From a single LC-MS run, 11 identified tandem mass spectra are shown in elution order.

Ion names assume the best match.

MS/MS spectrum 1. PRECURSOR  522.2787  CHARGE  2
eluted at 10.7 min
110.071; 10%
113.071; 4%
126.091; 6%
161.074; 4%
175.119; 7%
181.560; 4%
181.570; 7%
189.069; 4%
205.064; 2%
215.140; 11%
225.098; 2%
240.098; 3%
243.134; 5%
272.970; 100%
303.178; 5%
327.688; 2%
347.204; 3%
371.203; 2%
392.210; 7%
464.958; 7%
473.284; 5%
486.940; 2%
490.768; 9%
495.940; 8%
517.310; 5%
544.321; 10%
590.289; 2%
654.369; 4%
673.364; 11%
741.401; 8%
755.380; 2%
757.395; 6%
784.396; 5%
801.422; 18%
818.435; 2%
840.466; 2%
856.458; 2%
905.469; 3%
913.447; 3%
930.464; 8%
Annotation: [(126.091, "K(ac)-NH3 immonium"), (175.119, "y1"), (215.140, "a2"), (243.134, "b2"), (303.178, "y2"), (392.210, "y6-H2O^2"), (473.284, "y3"), (544.321, "y4"), (673.364, "y5"), (784.396, "y6-NH3"), (801.422, "y6"), (913.447, "y7-NH3"), (930.464, "y7")]
Ranking: {"IEQEAK[+42.0106]QR": "99%"}

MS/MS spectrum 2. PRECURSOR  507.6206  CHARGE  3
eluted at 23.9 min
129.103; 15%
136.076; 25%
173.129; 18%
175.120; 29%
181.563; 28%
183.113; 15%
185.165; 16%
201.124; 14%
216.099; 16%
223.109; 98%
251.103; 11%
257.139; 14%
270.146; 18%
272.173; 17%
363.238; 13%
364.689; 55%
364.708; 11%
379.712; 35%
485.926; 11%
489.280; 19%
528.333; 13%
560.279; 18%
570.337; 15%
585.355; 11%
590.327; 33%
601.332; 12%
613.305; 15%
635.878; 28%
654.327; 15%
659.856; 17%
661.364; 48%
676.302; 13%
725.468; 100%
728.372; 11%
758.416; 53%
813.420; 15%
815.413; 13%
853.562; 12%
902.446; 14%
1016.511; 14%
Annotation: [(136.076, "Y immonium"), (175.120, "y1"), (223.109, "a2"), (251.103, "b2"), (363.238, "y6^2"), (528.333, "y9^2"), (585.355, "y10^2"), (635.878, "y11^2"), (725.468, "y6"), (853.562, "y7")]
Ranking: {"SYTNTTKPK[+42.0106]VIAR": "99%"}

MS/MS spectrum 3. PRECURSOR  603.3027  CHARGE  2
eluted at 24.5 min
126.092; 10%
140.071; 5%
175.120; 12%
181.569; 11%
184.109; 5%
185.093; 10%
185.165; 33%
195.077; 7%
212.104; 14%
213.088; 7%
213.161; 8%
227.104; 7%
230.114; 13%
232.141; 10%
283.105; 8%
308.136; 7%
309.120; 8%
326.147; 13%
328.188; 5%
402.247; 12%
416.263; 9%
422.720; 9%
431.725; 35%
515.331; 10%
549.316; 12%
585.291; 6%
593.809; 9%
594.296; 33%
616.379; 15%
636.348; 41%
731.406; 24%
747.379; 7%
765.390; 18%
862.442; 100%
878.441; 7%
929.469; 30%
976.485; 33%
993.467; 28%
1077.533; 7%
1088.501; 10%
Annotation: [(126.092, "K(ac)-NH3 immonium"), (175.120, "y1"), (212.104, "b2-H2O"), (213.088, "b2-NH3"), (227.104, "int PE"), (230.114, "b2"), (232.141, "y2"), (326.147, "b3-H2O"), (402.247, "y3"), (422.720, "y7-H2O^2"), (431.725, "y7^2"), (549.316, "y4"), (594.296, "p-H2O^2"), (636.348, "y5"), (747.379, "y6-H2O"), (765.390, "y6"), (862.442, "y7"), (976.485, "y8"), (1077.533, "y9")]
Ranking: {"QTNPESFK[+42.0106]GR": "99%"}

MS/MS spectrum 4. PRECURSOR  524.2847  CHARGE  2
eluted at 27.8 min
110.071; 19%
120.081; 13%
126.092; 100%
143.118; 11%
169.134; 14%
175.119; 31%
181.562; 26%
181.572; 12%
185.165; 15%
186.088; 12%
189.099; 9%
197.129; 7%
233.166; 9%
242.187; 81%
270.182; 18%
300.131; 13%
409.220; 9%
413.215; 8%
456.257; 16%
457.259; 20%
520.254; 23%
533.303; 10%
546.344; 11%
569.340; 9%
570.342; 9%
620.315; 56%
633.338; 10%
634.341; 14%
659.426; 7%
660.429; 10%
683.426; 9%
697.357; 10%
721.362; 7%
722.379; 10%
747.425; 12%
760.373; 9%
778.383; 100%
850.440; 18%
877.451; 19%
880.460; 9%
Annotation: [(120.081, "F immonium"), (126.092, "K(ac)-NH3 immonium"), (143.118, "a1"), (175.119, "y1"), (242.187, "a2"), (270.182, "b2"), (620.315, "y6"), (721.362, "y7"), (760.373, "y8-H2O"), (778.383, "y8"), (877.451, "y9")]
Ranking: {"K[+42.0106]VGTPGSFGR": "99%"}

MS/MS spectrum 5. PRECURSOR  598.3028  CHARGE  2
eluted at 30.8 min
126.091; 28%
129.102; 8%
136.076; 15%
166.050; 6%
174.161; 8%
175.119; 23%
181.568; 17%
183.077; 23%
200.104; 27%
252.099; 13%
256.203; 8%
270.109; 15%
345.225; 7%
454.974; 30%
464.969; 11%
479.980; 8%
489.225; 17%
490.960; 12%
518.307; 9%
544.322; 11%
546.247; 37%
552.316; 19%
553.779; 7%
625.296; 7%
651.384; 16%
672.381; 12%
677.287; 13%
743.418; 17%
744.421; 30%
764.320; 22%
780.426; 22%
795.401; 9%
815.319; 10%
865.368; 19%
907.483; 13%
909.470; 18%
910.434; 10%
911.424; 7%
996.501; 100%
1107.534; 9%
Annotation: [(136.076, "Y immonium"), (175.119, "y1"), (183.077, "b2-NH3"), (200.104, "b2"), (270.109, "b3-NH3"), (552.316, "y4"), (553.779, "y9-H2O^2"), (651.384, "y5"), (780.426, "y6"), (909.470, "y7"), (996.501, "y8"), (1107.534, "y9-NH3")]
Ranking: {"AQSEEVTYLR": "99%"}
Probably mixed in: ELHQM[+15.9949]C[+57.0215]LTSMGPC[+57.0215]GR, 3+, precursor 598.26. Ions: y4 489.225, y5 546.247, y6 677.287, y7 764.320, b6 815.319, y8 865.368

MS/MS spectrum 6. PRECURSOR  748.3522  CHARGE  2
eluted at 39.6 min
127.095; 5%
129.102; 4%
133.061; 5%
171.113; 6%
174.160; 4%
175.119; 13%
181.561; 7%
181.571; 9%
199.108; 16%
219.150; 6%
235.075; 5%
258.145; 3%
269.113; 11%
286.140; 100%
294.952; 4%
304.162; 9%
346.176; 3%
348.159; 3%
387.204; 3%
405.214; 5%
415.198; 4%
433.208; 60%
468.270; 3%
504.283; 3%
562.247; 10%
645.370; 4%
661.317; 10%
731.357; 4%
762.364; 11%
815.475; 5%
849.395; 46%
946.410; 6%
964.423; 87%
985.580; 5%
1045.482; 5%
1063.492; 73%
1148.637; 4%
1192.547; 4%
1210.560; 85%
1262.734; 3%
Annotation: [(175.119, "y1"), (258.145, "a2"), (269.113, "b2-NH3"), (286.140, "b2"), (304.162, "y2"), (405.214, "a3"), (415.198, "b3-H2O"), (433.208, "b3"), (562.247, "y4"), (661.317, "y5"), (762.364, "y6"), (849.395, "y7"), (946.410, "y8-H2O"), (964.423, "y8"), (1045.482, "b9-H2O"), (1063.492, "b9"), (1192.547, "b10"), (1210.560, "y10")]
Ranking: {"DK[+42.0106]FVDSTVEEER": "95%"}

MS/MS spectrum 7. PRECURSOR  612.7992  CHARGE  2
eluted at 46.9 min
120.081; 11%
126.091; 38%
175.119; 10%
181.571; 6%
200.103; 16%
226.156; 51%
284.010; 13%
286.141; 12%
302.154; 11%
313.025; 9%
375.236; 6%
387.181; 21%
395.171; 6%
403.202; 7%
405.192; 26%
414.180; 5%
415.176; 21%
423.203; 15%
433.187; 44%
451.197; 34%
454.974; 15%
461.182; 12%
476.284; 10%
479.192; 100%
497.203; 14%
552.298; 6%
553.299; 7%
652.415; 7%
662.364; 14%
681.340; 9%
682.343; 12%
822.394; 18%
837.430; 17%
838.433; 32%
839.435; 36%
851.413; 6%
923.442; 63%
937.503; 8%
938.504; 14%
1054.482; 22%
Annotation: [(126.091, "K(ac)-NH3 immonium"), (175.119, "y1"), (302.154, "b2"), (375.236, "y3"), (403.202, "b3"), (476.284, "y4"), (662.364, "y5"), (822.394, "y6"), (923.442, "y7"), (1054.482, "y8")]
Ranking: {"K[+42.0106]MTC[+57.0215]WTLSR": "99%"}

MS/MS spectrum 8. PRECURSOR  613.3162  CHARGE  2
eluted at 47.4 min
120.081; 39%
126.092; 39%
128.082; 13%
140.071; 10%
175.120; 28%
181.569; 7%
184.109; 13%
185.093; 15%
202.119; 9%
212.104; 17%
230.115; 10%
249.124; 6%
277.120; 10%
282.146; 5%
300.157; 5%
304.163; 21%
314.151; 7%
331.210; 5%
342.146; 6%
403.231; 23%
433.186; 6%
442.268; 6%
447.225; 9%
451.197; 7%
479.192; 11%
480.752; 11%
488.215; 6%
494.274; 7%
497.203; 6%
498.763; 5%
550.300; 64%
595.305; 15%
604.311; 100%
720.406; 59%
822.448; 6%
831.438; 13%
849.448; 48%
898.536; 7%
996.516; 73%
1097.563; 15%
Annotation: [(120.081, "F immonium"), (126.092, "K(ac)-NH3 immonium"), (175.120, "y1"), (202.119, "a2"), (212.104, "b2-H2O"), (230.115, "b2"), (249.124, "int TF"), (277.120, "int FE"), (282.146, "int EK[+42.0106]-H2O"), (300.157, "int EK[+42.0106]"), (304.163, "y2"), (403.231, "y3"), (447.225, "int FEK[+42.0106]"), (488.215, "b4-H2O"), (498.763, "y7^2"), (550.300, "y4"), (604.311, "p-H2O^2"), (720.406, "y5"), (831.438, "y6-H2O"), (849.448, "y6"), (996.516, "y7"), (1097.563, "y8")]
Ranking: {"QTFEK[+42.0106]FVER": "99%"}

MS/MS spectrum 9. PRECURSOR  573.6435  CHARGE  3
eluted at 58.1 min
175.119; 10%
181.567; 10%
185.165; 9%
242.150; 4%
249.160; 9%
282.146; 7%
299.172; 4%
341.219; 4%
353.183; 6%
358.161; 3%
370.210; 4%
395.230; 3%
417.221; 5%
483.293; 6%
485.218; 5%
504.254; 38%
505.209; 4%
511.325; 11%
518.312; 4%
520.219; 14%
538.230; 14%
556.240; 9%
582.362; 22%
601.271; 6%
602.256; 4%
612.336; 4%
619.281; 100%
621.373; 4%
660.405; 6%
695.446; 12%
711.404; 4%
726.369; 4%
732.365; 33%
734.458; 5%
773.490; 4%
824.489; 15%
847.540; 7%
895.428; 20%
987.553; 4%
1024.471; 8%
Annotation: [(175.119, "y1"), (185.165, "a2"), (242.150, "int IQ"), (299.172, "int QK[+42.0106]"), (341.219, "b3"), (370.210, "int QK[+42.0106]A"), (417.221, "y3"), (483.293, "int IQK[+42.0106]A"), (504.254, "y4"), (511.325, "b4"), (582.362, "b5"), (601.271, "y5-H2O"), (602.256, "y5-NH3"), (619.281, "y5"), (695.446, "b6"), (732.365, "y6"), (824.489, "b7"), (895.428, "y7"), (987.553, "b8"), (1024.471, "y8")]
Ranking: {"VIQK[+42.0106]ALEYIDSNQR": "98%"}

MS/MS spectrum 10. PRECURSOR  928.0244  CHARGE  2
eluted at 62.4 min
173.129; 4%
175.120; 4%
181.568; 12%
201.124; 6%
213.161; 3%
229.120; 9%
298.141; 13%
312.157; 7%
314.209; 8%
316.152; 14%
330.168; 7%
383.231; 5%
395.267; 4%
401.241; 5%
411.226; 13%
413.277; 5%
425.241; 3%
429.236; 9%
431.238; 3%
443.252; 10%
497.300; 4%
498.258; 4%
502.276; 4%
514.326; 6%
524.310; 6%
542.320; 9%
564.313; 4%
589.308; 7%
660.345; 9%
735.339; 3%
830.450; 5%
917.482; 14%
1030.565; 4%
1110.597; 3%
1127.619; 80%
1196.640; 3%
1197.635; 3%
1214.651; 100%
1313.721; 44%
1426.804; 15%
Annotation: [(175.120, "y1"), (201.124, "a2"), (213.161, "int LV"), (229.120, "b2"), (298.141, "b3-H2O"), (312.157, "int ESL-H2O"), (314.209, "int SLL"), (316.152, "b3"), (330.168, "int ESL"), (401.241, "a4"), (411.226, "b4-H2O"), (413.277, "int SLLV"), (429.236, "b4"), (431.238, "y3"), (443.252, "int ESLL"), (502.276, "y4"), (514.326, "a5"), (524.310, "b5-H2O"), (542.320, "b5"), (564.313, "y10^2"), (589.308, "y5"), (660.345, "y6"), (830.450, "y7"), (917.482, "y8"), (1030.565, "y9"), (1110.597, "y10-NH3"), (1127.619, "y10"), (1196.640, "y11-H2O"), (1197.635, "y11-NH3"), (1214.651, "y11"), (1313.721, "y12"), (1426.804, "y13")]
Ranking: {"VESLLVSPISK[+42.0106]ASAQQR": "99%"}

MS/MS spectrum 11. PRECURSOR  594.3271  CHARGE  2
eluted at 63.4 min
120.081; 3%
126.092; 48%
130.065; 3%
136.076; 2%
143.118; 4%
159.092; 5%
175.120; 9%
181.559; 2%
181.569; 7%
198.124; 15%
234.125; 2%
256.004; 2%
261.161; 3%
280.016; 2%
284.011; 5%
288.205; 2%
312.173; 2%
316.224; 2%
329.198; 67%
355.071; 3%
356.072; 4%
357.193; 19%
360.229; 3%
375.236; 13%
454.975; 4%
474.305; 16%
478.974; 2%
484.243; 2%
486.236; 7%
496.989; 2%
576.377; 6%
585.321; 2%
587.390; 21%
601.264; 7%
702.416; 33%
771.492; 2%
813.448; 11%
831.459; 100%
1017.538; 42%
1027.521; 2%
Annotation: [(126.092, "K(ac)-NH3 immonium"), (143.118, "a1"), (159.092, "W immonium"), (175.120, "y1"), (288.205, "y2"), (329.198, "a2"), (357.193, "b2"), (375.236, "y3"), (474.305, "y4"), (486.236, "b3"), (585.321, "p-H2O^2"), (587.390, "y5"), (601.264, "b4"), (702.416, "y6"), (813.448, "y7-H2O"), (831.459, "y7"), (1017.538, "y8")]
Ranking: {"K[+42.0106]WEDIVSLR": "99%"}

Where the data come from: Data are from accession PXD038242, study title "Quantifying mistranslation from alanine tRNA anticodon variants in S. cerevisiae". The origin of the sample is Saccharomyces cerevisiae. Enzymatic digestion was performed using trypsin. MS/MS on Orbitrap Eclipse, fragmentation by HCD.